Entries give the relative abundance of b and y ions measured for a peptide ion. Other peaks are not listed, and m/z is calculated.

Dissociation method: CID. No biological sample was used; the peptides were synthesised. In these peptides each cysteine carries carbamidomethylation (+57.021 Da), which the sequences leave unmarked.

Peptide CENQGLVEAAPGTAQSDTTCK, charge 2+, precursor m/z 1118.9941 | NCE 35
404.123 1 b3
509.239 2 y4
624.266 1 y5
702.288 2 b6
711.298 3 y6
801.356 3 b7
839.356 3 y7
910.393 5 y8
917.436 1 y18++
930.399 3 b8
974.457 2 y19++
1001.436 9 b9
1011.441 2 y9
1038.979 2 y20++
1068.463 2 y10
1072.473 36 b10
1165.515 100 y11
1236.552 23 y12
1307.590 15 y13
1327.595 2 b13
1398.632 2 b14
1436.632 20 y14
1526.690 2 b15
1535.701 10 y15
1648.785 2 y16
1705.806 3 y17

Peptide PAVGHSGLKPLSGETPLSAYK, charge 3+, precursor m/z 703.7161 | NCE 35
234.626 1 y4++
268.166 8 b3
310.176 10 y2
325.187 6 b4
339.695 4 y6++
360.195 1 b8++
381.213 8 y3
390.219 3 y7++
424.243 13 b9++
454.740 2 y8++
462.246 30 b5
468.245 9 y4
472.769 10 b10++
483.251 3 y9++
529.311 46 b11++
549.278 16 b6
572.827 29 b12++
581.329 7 y5
583.309 6 y11++
601.338 9 b13++
606.299 8 b7
631.835 77 y12++
665.859 25 b14++
678.382 47 y6
695.882 20 y13++
716.383 14 b15++
719.383 39 b8
752.424 4 y14++
764.910 3 b16++
779.430 34 y7
780.935 37 y15++
821.452 12 b17++
824.451 73 y16++
847.478 72 b9
864.968 3 b18++
892.981 68 y17++
900.486 33 b19++
908.472 17 y8
921.491 100 y18++
944.531 2 b10
965.494 54 y9
971.026 73 y19++
982.018 30 b20++
1006.544 19 y20++
1052.526 84 y10
1057.615 4 b11
1165.610 12 y11
1262.663 40 y12
1330.711 1 b14
1390.758 1 y13
1431.759 1 b15

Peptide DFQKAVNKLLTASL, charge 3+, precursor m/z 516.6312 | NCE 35
219.134 14 y2
260.132 1 b4++
263.103 6 b2
290.171 2 y3
345.184 3 b6++
373.245 9 y7++
391.161 21 b3
402.206 2 b7++
430.266 1 y8++
466.253 3 b8++
479.800 1 y9++
522.795 1 b9++
579.338 41 b10++
590.293 3 b5
617.387 3 y6
629.861 8 b11++
643.396 21 y12++
665.380 40 b12++
689.362 10 b6
708.896 100 b13++
745.482 1 y7
803.405 4 b7
859.525 2 y8

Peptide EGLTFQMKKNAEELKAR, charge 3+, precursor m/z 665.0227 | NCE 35
246.156 5 y2
300.155 3 b3
373.214 3 y6++
374.251 13 y3
401.203 4 b4
408.732 4 y7++
465.754 17 y8++
468.236 1 b8++
487.335 29 y4
529.801 41 y9++
532.284 26 b9++
548.271 4 b5
589.305 9 b10++
593.849 33 y10++
616.378 57 y5
624.824 7 b11++
659.369 97 y11++
676.330 1 b6
689.345 7 b12++
723.398 38 y12++
745.420 39 y6
753.867 5 b13++
796.932 95 y13++
807.371 3 b7
810.409 11 b14++
816.457 26 y7
847.456 100 y14++
874.456 8 b15++
903.998 7 y15++
909.975 11 b16++
930.500 22 y8
932.509 8 y16++
935.466 3 b8
1058.595 8 y9
1063.560 4 b9

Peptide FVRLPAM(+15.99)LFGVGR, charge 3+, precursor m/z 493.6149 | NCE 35
232.140 1 y2
247.144 1 b2
268.153 3 y5++
324.695 4 y6++
331.209 3 y3
342.713 2 b6++
388.230 31 y4
398.213 4 y7++
403.245 3 b3
416.231 30 b7++
433.731 4 y8++
472.773 40 b8++
482.258 26 y9++
516.329 1 b4
535.299 22 y5
538.800 100 y10++
546.307 24 b9++
574.818 6 b10++
616.850 17 y11++
624.352 3 b11++
648.383 14 y6
652.863 1 b12++
666.384 3 y12++
684.419 5 b6
831.455 5 b7
866.455 3 y8
944.539 4 b8

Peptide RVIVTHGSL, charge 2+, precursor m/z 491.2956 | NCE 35
219.134 2 y2
276.155 4 y3
353.722 39 b6++
369.261 10 b3
382.232 65 b7++
413.214 14 y4
425.748 100 b8++
468.329 26 b4
514.262 10 y5
569.377 27 b5
613.330 5 y6
706.436 25 b6
726.414 1 y7
763.457 4 b7
825.483 1 y8

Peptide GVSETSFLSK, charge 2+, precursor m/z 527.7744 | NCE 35
157.097 7 b2
234.145 9 y2
244.129 9 b3
347.229 7 y3
373.172 7 b4
406.213 5 y7++
449.729 66 y8++
474.219 16 b5
494.297 14 y4
499.264 7 y9++
561.251 7 b6
581.329 25 y5
682.377 45 y6
708.320 7 b7
811.420 16 y7
821.404 14 b8
898.452 100 y8
908.436 5 b9

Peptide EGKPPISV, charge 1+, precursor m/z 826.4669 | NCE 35
412.219 1 b4
415.255 3 y4
512.308 100 y5
622.356 12 b6
640.403 5 y6
697.424 5 y7
709.388 13 b7